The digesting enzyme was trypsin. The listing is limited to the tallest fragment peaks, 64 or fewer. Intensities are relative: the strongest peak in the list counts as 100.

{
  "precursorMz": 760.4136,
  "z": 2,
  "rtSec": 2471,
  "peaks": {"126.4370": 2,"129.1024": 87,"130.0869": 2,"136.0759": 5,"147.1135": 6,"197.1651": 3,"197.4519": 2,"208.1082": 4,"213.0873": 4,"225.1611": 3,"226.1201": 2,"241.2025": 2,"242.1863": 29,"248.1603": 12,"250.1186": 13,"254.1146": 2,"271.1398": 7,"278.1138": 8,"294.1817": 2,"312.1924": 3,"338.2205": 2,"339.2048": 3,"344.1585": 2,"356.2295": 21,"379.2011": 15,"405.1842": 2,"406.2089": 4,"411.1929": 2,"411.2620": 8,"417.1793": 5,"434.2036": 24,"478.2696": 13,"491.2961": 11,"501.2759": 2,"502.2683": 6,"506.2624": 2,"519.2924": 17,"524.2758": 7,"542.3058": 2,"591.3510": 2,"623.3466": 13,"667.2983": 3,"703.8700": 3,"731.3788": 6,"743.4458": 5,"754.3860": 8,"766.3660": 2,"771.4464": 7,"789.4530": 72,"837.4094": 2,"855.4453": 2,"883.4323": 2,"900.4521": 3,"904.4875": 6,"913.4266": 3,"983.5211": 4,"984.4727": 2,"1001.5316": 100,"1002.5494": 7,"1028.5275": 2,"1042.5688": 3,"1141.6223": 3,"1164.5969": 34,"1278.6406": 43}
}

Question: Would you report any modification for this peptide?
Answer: No modification to report.

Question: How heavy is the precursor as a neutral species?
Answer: Neutral mass: 1518.813 Da; formula: (m/z − 1.00728) × 2.

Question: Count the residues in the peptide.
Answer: Peptide length = 13 residues.

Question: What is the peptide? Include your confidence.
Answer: LKNYPDPTLVMTK (confidence 0.99)

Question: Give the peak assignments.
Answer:
147.1135 → y1
248.1603 → y2
379.2011 → y3
478.2696 → y4
591.3510 → y5
789.4530 → y7
904.4875 → y8
1001.5316 → y9
501.2759 → y9^2
1164.5969 → y10
1278.6406 → y11
703.8700 → y12^2
242.1863 → b2
356.2295 → b3
519.2924 → b4
731.3788 → b6
1141.6223 → b10
129.1024 → y1-H2O
130.0869 → y1-NH3
771.4464 → y7-H2O
983.5211 → y9-H2O
225.1611 → b2-NH3
338.2205 → b3-H2O
339.2048 → b3-NH3
502.2683 → b4-NH3
491.2961 → a4
213.0873 → internal PD
250.1186 → internal NY-CO
278.1138 → internal NY
294.1817 → internal PTL-H2O
312.1924 → internal PTL
406.2089 → internal KNY
411.2620 → internal PTLV
524.2758 → internal PDPTL
136.0759 → imm(Y)

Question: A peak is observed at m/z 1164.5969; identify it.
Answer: That's y10 at m/z 1164.5969, in other words the last 10 residues (YPDPTLVMTK), charge 1+.

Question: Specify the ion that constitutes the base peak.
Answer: The peak at m/z 1001.5316 is the ion y9, which here means the last 9 residues (PDPTLVMTK), charge 1+.

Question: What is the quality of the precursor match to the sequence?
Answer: Calculated m/z: 760.4131; error: +0.7 ppm.

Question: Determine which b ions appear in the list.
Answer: b2, b3, b4, b6 and b10.